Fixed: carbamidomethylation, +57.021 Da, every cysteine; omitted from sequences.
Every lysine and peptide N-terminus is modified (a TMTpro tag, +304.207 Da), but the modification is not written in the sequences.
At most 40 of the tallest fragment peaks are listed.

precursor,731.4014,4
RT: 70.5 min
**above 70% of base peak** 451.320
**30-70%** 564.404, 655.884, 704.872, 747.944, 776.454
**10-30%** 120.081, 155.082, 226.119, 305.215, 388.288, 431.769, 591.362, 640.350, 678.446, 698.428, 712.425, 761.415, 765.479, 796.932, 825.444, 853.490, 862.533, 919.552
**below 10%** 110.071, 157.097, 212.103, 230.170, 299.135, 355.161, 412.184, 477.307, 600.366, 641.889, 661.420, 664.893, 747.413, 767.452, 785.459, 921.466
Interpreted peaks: 451.32 y1; 776.45 b9-H3PO4++; 747.94 b8-H3PO4++; 655.88 b6-H3PO4++; 564.40 y2; 704.87 b6++; 591.36 b5-H3PO4++; 825.44 b9++; 712.43 b7-H3PO4++; 796.93 b8++; 761.42 b7++; 155.08 internal-GP; 678.45 y3; 765.48 y4; 640.35 b5++; 862.53 y5; 919.55 y6; 305.22 cleaved tag; 226.12 internal-AGP; 853.49 b11-H3PO4++; 120.08 immonium F; 431.77 y5++; 477.31 b3-H3PO4++; 412.18 internal-PGAEG; 299.14 internal-PSN; 212.10 internal-GPG; 355.16 internal-PGAE; 661.42 y3-NH3
Candidates, best first:
1. KFS(ph)LDELAGPGAEGPSNLK [confident, 99%]
Mods: phosphorylation on S3; Molecular formula: C109[13C]21H212N25[15N]6O41P; Calculated monoisotopic mass: 2921.5721 Da; Precursor mass error: +1.5 ppm; Matched intensity: 86%; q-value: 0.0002; Protein match: E3 ubiquitin-protein ligase RNF8 (RNF8, O76064); Organism: Homo sapiens; Precursor neutral mass: 2921.576 Da; Residues whose order the peaks leave open: K1-D5, P10-E13

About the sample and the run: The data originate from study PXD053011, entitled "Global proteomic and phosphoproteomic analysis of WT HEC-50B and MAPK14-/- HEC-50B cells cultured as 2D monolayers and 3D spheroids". Derived from Homo sapiens. The proteins underwent trypsin digestion. Spectra were recorded on Orbitrap Exploris 480 using HCD fragmentation.